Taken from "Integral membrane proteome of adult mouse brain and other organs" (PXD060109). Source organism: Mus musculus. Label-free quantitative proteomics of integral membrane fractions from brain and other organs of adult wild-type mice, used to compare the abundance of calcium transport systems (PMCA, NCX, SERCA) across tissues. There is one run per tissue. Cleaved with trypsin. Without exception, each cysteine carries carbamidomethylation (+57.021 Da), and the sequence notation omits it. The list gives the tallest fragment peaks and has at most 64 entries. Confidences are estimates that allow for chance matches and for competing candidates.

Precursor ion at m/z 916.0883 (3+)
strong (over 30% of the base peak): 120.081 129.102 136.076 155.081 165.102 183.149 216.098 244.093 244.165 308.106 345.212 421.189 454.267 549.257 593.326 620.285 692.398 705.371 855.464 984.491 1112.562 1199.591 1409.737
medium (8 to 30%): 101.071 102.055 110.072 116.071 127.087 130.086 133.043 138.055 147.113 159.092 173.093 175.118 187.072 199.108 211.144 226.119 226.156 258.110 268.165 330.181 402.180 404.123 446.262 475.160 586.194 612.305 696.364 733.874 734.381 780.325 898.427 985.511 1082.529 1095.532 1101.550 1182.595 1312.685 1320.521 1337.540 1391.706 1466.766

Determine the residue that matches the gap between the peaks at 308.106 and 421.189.
Gap of 113.083 observed, consistent with residue mass 113.084 for leucine or isoleucine (L/I).

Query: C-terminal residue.
Lysine, K.

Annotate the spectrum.
101.07 imm Q | 102.06 imm E | 120.08 imm F | 127.09 int. GP-CO | 129.10 y1-H2O+ | 130.09 y1-NH3+ | 133.04 imm C(cam) | 136.08 imm Y | 147.11 y1+ | 155.08 int. GP | 183.15 int. PL-CO | 187.07 int. GE | 199.11 int. TP | 211.14 int. PL | 216.10 int. SQ | 226.16 y2-H2O+ | 244.09 int. NE | 244.17 y2+ | 258.11 int. QE | 268.17 int. GPL | 308.11 b2+ | 345.21 y3+ | 402.18 int. CIQ | 404.12 int. CNE | 421.19 b3+ | 446.26 y4+ | 475.16 int. ACNE | 549.26 b4+ | 593.33 y5+ | 620.29 b5+ | 692.40 y6+ | 696.36 y12-H2O++ | 705.37 y12++ | 733.87 y13++ | 734.38 y13++ isotope | 780.33 b6+ | 855.46 y7+ | 984.49 y8+ | 1095.53 y9-NH3+ | 1112.56 y9+ | 1199.59 y10+ | 1312.69 y11+ | 1320.52 b12-NH3+ | 1337.54 b12+ | 1391.71 y12-H2O+ | 1409.74 y12+ | 1466.77 y13+

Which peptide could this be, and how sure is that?
* FCIQACNEAGEGPLSQEYVFTTPK - secure, 99%